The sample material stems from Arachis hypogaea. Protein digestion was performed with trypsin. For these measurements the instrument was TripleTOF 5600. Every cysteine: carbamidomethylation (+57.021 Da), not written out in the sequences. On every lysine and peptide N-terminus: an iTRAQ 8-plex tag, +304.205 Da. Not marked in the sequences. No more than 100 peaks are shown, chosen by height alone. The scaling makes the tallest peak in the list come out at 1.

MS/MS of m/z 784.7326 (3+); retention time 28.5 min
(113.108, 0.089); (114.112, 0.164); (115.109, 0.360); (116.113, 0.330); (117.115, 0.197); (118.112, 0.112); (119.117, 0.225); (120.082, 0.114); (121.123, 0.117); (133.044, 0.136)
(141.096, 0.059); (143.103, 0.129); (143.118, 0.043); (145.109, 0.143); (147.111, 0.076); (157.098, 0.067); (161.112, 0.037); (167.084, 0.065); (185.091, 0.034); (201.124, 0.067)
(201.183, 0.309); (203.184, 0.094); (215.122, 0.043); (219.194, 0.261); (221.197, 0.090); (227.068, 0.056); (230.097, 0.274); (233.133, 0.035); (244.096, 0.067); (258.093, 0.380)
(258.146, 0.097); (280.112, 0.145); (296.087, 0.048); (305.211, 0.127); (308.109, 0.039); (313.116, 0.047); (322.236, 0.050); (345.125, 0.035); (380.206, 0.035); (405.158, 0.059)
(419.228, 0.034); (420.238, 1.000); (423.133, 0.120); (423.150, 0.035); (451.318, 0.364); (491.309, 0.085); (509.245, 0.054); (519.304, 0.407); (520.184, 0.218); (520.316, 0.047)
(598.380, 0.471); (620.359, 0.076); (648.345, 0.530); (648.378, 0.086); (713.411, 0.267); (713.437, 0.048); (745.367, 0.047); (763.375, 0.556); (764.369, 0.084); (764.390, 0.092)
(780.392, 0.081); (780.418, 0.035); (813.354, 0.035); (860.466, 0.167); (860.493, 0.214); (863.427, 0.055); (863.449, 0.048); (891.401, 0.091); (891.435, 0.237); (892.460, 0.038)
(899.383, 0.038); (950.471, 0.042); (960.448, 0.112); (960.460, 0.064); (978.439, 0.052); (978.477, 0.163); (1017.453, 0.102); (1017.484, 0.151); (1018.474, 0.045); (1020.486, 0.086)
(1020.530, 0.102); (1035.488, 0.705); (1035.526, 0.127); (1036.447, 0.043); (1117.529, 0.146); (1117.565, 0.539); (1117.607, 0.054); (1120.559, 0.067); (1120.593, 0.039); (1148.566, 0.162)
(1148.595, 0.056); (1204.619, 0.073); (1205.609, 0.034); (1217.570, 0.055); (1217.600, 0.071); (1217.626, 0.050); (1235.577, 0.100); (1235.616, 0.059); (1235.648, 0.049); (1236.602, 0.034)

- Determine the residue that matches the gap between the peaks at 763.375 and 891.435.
  Peak-to-peak difference 128.060; matches glutamine (Q), residue mass 128.059.

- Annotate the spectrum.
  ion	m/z
y1	451.318
y2	598.380
y3	713.411
y4	860.493
y5	1020.530
y6	1117.565
y7	1204.619
b1	420.238
b2	519.304
b3	648.345
b4	763.375
b5	891.435
b6	978.477
b7	1035.488
b8	1148.566
b9	1235.616
b4-18	745.367
b6-18	960.460
b7-18	1017.484
b7-17	1018.474
b9-18	1217.600
a2	491.309
a3	620.359
a6	950.471
int(SP-28)	157.098
int(SP)	185.091
int(LS)	201.124
int(SGL)	258.146
int(SPC)	345.125
int(PCF)	405.158
int(CFD)	423.133
int(PCFD)	520.184
immonium C(cam)	133.044
tag ion	305.211
reporter	113.108
reporter	114.112
reporter	115.109
reporter	116.113
reporter	117.115
reporter	118.112
reporter	119.117

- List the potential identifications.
  1. DVEDQSGLSPCFDFK, probability 99%

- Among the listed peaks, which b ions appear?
  b1, b2, b3, b4, b5, b6, b7, b8 and b9.